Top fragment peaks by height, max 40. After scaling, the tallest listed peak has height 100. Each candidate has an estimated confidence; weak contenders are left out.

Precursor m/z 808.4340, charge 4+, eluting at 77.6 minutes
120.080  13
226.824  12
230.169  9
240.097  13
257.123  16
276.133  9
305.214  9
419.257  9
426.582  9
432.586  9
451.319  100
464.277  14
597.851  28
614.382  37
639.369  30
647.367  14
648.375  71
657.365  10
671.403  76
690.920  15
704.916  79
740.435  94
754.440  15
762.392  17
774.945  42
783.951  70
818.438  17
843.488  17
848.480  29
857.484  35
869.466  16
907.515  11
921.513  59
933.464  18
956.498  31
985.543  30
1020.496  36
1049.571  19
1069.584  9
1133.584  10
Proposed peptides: {"(+304.21)-NLDDK(+304.21)TIASFQQQLSDM(+15.99)GYK(+304.21)": "99%"}
Modifications: a TMTpro tag on the N-terminus, a TMTpro tag on K5, oxidation on M17 and a TMTpro tag on K20
Molecular formula: C123[13C]21H231N29[15N]6O45S
Error: -1.3 ppm
Explained intensity: 90%
Cleavages seen: 18 of 19
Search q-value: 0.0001
Order taken from the database: L2-D3
Ions assigned:
- 120.08: immonium F
- 257.12: int QQ
- 276.13: int FQ
- 305.21: whole tag
- 419.26: b1
- 451.32: y1
- 597.85: b5 2+
- 614.38: y2
- 639.37: b6-H2O 2+
- 647.37: b3
- 648.38: b6 2+
- 671.40: y3
- 704.92: b7 2+
- 740.44: b8 2+
- 754.44: y4-CH4SO
- 762.39: b4
- 774.95: b9-H2O 2+
- 783.95: b9 2+
- 818.44: y4
- 848.48: b10-H2O 2+
- 857.48: b10 2+
- 869.47: y5-CH4SO
- 921.51: b11 2+
- 933.46: y5
- 956.50: y6-CH4SO
- 985.54: b12 2+
- 1020.50: y6
- 1049.57: b13 2+
- 1069.58: y7-CH4SO
- 1133.58: y7

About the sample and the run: Protein digestion was performed with trypsin. Instrument | Orbitrap Fusion Lumos.